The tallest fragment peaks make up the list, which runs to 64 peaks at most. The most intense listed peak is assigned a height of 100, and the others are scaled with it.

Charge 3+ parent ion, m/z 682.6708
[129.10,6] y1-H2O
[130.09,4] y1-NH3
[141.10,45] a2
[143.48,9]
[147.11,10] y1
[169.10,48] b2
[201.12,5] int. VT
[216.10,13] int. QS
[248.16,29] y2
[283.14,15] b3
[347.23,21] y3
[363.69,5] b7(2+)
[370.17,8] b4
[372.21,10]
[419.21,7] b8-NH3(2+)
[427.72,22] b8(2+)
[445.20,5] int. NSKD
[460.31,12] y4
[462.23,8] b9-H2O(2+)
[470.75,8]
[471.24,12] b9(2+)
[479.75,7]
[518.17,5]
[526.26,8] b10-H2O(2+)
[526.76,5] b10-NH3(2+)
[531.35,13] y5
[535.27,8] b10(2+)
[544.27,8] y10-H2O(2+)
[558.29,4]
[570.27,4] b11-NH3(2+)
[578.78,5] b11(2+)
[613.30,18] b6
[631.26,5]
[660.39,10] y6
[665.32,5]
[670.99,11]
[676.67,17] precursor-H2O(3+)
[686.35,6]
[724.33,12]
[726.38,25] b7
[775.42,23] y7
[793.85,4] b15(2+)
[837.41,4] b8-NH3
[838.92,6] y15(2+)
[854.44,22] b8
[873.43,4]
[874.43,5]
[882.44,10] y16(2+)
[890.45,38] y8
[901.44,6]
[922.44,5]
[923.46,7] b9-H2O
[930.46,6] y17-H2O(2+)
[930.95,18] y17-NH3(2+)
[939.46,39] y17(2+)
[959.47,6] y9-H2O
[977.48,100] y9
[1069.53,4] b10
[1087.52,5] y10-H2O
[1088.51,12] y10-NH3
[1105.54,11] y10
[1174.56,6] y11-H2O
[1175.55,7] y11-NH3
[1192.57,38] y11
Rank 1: (+26)-AANSKDIQSQSDDEALVTK (prob. 0.45) / something unlisted (prob. 0.55)
Observed mass: 2044.991 Da

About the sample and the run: Species: Caenorhabditis elegans. Recorded for this sample: treatment: BS3 cross-linking; dose: 0.5 mM BS3; extract: in-gel trypsin digest of cross-linked bands. Proteins were cut into peptides with trypsin. These spectra were measured on Orbitrap Ascend.